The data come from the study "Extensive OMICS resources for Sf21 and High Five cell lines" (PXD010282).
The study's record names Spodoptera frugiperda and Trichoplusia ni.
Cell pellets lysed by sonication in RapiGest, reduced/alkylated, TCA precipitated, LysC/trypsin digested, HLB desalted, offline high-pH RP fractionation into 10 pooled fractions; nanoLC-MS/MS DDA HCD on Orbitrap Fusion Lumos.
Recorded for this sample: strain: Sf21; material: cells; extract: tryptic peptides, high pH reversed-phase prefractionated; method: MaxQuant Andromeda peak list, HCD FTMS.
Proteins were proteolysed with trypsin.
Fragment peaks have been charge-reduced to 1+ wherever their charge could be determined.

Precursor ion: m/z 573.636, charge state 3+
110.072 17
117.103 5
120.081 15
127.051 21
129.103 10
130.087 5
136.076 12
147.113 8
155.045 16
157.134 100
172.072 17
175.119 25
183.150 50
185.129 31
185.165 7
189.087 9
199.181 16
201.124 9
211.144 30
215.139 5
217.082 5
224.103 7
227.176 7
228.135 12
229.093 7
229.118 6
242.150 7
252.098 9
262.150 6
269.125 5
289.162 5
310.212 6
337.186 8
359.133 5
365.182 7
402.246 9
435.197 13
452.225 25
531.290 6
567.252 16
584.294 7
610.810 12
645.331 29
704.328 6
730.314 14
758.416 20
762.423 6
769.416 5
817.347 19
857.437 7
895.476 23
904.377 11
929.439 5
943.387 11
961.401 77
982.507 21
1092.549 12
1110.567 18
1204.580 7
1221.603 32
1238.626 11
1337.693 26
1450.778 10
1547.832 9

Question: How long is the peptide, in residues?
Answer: Peptide length = 15 residues.

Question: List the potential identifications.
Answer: GNPLVQQSHINELNR
Confidence in the match: high, 99%

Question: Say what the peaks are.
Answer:
- y1+, 175.119
- y2+, 289.162
- y3+, 402.246
- y4+, 531.290
- y5+, 645.331
- y6+, 758.416
- y7+, 895.476
- y8+, 982.507
- y9+, 1110.567
- y10+, 1238.626
- y11+, 1337.693
- y12+, 1450.778
- y13+, 1547.832
- b2+, 172.072
- b3+, 269.125
- y9-H2O+, 1092.549
- y10-NH3+, 1221.603
- y10-H2O++, 610.810
- b2-NH3+, 155.045
- b3-NH3+, 252.098
- b4-NH3+, 365.182
- int. PLV, 310.212
- int. SHIN, 452.225
- imm. H, 110.072

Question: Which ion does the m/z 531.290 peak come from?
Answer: The peak at m/z 531.290 is the ion y4+, which here means the last 4 residues (ELNR), charge 1+.

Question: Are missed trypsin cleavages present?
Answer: Missed cleavages: none.

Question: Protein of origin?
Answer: DNA-directed RNA polymerase subunit beta (LOC118266689, A0A2H1VAK1, Spodoptera frugiperda), residues 604 to 618.